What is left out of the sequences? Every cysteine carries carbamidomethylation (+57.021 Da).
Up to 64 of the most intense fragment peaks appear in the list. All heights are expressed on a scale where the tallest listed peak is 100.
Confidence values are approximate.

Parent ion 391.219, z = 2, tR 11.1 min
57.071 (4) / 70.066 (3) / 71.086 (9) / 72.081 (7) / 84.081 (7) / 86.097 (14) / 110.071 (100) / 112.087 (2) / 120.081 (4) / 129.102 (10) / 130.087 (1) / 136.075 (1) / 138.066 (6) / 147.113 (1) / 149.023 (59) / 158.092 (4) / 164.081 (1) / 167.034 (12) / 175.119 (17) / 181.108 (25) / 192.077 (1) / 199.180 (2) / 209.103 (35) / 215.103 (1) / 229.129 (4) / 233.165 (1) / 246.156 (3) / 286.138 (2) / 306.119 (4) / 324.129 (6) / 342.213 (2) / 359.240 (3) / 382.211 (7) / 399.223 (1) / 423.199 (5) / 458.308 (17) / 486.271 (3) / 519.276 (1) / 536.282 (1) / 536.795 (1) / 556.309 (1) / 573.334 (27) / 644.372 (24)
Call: HADVIAR [very high, 99%]
Mods: none | Theoretical neutral mass: 780.4242 Da | Matched intensity: 71% | Backbone bonds with an ion: 6 of 6 | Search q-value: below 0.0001
Ion assignments:
immonium V: 72.081
immonium L/I: 86.097
immonium H: 110.071
immonium R-NH3: 112.087
y(1)-NH3: 158.092
y(1): 175.119
a(2): 181.108
b(2): 209.103
internal-DV: 215.103
y(2)-NH3: 229.129
y(2): 246.156
internal-ADV: 286.138
b(3)-H2O: 306.119
b(3): 324.129
y(3)-NH3: 342.213
y(3): 359.240
p-H2O^2+: 382.211
internal-ADVI: 399.223
b(4): 423.199
y(4): 458.308
b(5): 536.282
y(5)-NH3: 556.309
y(5): 573.334
y(6): 644.372

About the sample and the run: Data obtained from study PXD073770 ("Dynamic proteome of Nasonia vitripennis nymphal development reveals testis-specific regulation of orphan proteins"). The sample is from Nasonia vitripennis. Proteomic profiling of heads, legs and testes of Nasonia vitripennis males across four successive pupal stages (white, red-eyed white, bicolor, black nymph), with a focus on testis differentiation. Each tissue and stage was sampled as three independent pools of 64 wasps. Proteolysis was carried out with trypsin. Data were collected on Q Exactive HF.